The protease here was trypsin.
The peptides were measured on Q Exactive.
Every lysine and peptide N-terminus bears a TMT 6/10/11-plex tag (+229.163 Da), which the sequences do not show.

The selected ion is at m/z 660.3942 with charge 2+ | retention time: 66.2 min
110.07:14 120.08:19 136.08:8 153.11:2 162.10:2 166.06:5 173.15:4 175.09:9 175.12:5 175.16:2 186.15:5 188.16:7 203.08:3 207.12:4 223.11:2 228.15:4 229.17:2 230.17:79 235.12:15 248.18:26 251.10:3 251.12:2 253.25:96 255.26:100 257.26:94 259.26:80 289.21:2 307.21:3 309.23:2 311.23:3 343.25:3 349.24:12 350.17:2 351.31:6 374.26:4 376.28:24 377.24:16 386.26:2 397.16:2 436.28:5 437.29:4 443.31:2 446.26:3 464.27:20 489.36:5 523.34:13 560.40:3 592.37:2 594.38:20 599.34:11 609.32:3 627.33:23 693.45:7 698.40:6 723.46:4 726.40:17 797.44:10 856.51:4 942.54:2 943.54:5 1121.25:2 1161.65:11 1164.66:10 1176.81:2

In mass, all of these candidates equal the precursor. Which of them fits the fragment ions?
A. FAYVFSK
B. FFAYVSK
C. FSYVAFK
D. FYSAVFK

Candidate C, FSYVAFK.

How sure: 99%
Annotation: 230.17 [whole tag], 376.28 [y1+], 627.33 [b3+], 464.27 [b2+], 594.38 [y3+], 120.08 [imm F], 726.40 [b4+], 377.24 [b1+], 523.34 [y2+], 349.24 [a1+], 599.34 [a3+], 797.44 [b5+], 136.08 [imm Y], 693.45 [y4+], 698.40 [a4+], 436.28 [a2+], 943.54 [y6+], 856.51 [y5+], 609.32 [b3-H2O+], 446.26 [b2-H2O+], 350.17 [internal SYV]